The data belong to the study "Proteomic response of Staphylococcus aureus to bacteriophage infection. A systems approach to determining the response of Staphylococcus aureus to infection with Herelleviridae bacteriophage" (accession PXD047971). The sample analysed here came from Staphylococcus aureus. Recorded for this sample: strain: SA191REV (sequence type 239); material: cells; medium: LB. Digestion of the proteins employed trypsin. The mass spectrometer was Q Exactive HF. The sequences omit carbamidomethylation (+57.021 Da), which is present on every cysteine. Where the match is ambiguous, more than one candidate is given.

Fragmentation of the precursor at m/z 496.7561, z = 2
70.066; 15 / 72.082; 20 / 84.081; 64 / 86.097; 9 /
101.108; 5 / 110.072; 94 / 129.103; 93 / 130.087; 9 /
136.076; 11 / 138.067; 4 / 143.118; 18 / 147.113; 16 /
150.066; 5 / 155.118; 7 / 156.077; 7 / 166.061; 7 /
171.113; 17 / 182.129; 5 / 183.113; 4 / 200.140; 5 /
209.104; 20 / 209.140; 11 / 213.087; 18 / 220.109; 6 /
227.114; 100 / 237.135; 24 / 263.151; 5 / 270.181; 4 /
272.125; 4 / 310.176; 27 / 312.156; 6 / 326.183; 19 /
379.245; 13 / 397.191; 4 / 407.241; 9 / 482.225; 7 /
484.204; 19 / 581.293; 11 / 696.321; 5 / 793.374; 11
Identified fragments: 147.113 = y1+ +K; 310.176 = y2+ +Y; 482.225 = y4+ +GD; 581.293 = y5+ +V; 696.321 = y6+ +D; 793.374 = y7+ +P; 397.191 = y7++; 200.140 = b2+ +KA; 129.103 = y1-H2O+; 130.087 = y1-NH3+; 182.129 = b2-H2O+; 183.113 = b2-NH3+; 101.108 = a1+; 272.125 = internal DVG; 312.156 = internal PDV; 484.204 = internal PDVGD; 70.066 = Imm-P; 72.082 = Imm-V; 84.081 = Imm-K-NH3; 136.076 = Imm-Y
ID: KAPDVGDYK
Reliability: near certain
PTMs: none
Calculated monoisotopic mass: 991.4975 Da
Precursor error: +0.2 ppm
Matched intensity: 46%
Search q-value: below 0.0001
Protein: Iron-sulfur cluster assembly SufBD family protein SAV0846 (SAV0846, Q99VF9)
Measured neutral mass: 991.498 Da
Residues the ladder does not order: K1-A2, G6-D7